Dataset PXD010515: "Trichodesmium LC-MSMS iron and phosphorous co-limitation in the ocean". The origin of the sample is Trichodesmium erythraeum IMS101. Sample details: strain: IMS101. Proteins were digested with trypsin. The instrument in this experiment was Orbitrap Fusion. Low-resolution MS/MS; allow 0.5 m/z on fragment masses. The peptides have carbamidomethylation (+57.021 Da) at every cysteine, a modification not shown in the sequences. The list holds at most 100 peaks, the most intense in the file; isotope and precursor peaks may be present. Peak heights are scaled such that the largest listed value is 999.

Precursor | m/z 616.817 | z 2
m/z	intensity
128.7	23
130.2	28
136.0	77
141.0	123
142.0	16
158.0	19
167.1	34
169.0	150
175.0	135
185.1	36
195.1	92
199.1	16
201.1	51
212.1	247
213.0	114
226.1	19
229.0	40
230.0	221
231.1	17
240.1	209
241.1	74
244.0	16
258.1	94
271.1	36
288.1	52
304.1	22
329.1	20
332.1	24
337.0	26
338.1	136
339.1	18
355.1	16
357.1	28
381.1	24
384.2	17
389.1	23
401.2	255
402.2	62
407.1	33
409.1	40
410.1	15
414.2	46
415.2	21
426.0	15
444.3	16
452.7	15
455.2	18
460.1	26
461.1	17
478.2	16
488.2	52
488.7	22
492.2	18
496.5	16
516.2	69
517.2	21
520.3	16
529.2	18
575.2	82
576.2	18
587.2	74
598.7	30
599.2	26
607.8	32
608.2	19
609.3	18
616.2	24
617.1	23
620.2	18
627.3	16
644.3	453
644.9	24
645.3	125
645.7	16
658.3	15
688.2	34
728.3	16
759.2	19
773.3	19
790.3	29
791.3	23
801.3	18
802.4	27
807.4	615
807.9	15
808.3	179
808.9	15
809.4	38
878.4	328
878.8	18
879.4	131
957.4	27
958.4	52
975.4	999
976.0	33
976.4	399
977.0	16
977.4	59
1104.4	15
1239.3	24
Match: QEPAYGADILR
Confidence: 99%
Modified residues: none; Elemental formula: C54H85N15O18; Calculated mass: 1231.6197 Da; Intensity explained: 56%; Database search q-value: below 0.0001; Source protein: Isoleucine--tRNA ligase (ileS, Q10YK7); Organism: Trichodesmium erythraeum; Observed mass: 1231.619 Da; Order not shown by the fragments: Q1-E2
Marked peaks:
- 136.0: imm Y
- 175.0: y1
- 230.0: a2
- 240.1: b2-H2O
- 258.1: b2
- 271.1: y2-NH3
- 288.1: y2
- 337.0: b3-H2O
- 338.1: b3-NH3
- 401.2: y3
- 402.2: y3 13C
- 409.1: b4-NH3
- 410.1: b4-NH3 13C
- 488.2: y9 2+
- 516.2: y4
- 517.2: y4 13C
- 587.2: y5
- 607.8: precursor-H2O 2+
- 644.3: y6
- 790.3: y7-NH3
- 807.4: y7
- 878.4: y8
- 957.4: y9-H2O
- 958.4: y9-NH3
- 975.4: y9